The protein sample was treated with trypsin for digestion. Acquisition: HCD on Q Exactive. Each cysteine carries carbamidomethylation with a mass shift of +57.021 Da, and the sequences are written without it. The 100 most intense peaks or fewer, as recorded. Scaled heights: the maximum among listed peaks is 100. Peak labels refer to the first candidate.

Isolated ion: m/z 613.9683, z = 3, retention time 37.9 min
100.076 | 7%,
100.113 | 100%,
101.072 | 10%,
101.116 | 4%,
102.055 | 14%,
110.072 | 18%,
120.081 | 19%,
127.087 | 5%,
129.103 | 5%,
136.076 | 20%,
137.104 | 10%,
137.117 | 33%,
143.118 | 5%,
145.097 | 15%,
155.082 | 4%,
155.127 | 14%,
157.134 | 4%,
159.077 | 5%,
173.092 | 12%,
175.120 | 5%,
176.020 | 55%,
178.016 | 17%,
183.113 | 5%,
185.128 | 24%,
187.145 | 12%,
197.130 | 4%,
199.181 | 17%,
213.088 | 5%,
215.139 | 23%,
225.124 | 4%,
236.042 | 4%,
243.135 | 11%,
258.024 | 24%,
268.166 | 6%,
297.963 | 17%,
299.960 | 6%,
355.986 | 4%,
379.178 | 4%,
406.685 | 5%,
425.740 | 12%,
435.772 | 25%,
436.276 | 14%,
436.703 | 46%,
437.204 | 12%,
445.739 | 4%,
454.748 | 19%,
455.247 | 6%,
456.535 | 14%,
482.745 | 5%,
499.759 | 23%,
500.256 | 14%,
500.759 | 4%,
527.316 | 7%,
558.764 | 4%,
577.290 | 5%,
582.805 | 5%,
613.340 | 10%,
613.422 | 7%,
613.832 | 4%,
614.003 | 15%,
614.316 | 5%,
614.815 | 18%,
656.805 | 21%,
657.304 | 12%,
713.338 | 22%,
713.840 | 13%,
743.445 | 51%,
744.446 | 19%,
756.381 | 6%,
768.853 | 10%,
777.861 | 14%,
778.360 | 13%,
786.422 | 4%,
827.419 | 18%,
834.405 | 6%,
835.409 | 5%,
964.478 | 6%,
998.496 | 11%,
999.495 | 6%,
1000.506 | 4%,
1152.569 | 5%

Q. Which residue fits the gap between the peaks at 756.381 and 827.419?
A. The spacing comes out at 71.038. That corresponds to alanine (A), residue mass 71.037.

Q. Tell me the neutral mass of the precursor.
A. Using (m/z − 1.00728) × 3, the mass is 1838.883 Da.

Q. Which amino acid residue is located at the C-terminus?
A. The residue is arginine (R).

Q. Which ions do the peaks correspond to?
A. [(185.128, "y1"), (527.316, "y5"), (756.381, "y7"), (827.419, "y8"), (964.478, "y9"), (482.745, "y9 2+"), (1152.569, "y11"), (656.805, "y12 2+"), (713.338, "y13 2+"), (777.861, "y14 2+"), (834.405, "y15 2+"), (173.092, "b2"), (768.853, "y14-H2O 2+"), (155.082, "b2-H2O"), (268.166, "b3-H2O"), (145.097, "a2"), (102.055, "imm. E"), (110.072, "imm. H"), (657.304, "y12 2+ M+1"), (713.840, "y13 2+ M+1"), (778.360, "y14 2+ M+1")]

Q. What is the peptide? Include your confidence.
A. ATIELCSTHANDASALR[Label:13C(6)15N(4)]
Match probability: 99%

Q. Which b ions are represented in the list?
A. b2.